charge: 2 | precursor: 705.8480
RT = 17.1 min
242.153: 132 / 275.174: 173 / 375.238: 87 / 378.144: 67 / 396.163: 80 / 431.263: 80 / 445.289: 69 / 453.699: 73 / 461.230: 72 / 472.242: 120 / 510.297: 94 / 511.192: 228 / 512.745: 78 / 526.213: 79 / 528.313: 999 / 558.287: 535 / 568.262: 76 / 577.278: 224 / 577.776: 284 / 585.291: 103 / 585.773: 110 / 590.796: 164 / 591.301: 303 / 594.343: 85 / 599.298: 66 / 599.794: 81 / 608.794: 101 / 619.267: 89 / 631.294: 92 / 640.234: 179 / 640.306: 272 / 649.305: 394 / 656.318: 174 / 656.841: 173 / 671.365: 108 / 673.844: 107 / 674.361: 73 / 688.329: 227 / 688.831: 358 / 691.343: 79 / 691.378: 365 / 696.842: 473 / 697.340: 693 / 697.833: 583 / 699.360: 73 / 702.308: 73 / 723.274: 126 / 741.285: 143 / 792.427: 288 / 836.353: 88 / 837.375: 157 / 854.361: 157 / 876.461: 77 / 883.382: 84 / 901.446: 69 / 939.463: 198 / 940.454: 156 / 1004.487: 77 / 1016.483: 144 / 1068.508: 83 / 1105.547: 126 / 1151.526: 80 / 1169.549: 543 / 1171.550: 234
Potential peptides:
* IQTEM[+15.9949]TYPGQVK (0.99)
Modified residues: oxidation on M5; Molecular formula: C61H99N15O21S; Mass error: -3.3 ppm; Matched intensity: 44%; Precursor neutral mass: 1409.681 Da; Residues the ladder does not order: G9-K12
Peak annotations: 431.263 = y(4) | 528.313 = y(5) | 691.378 = y(6) | 792.427 = y(7) | 939.463 = y(8) | 1068.508 = y(9) | 1169.549 = y(10) | 649.305 = y(11)++ | 242.153 = b(2) | 472.242 = b(4) | 619.267 = b(5) | 883.382 = b(7) | 674.361 = y(6)-NH3 | 461.230 = y(8)-H2O++ | 1105.547 = y(10)-CH4SO | 1151.526 = y(10)-H2O | 640.306 = y(11)-H2O++ | 702.308 = b(6)-H2O | 696.842 = p-H2O++ | 697.340 = p-NH3++

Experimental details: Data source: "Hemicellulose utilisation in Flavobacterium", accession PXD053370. The analysed material came from Flavobacterium sp. F52. Recorded for this sample: strain: DSM2064 (UW101); material: whole cells; medium: minimal A medium with xyloglucan. Cleavage enzyme: trypsin. The measurements were made on Orbitrap Fusion.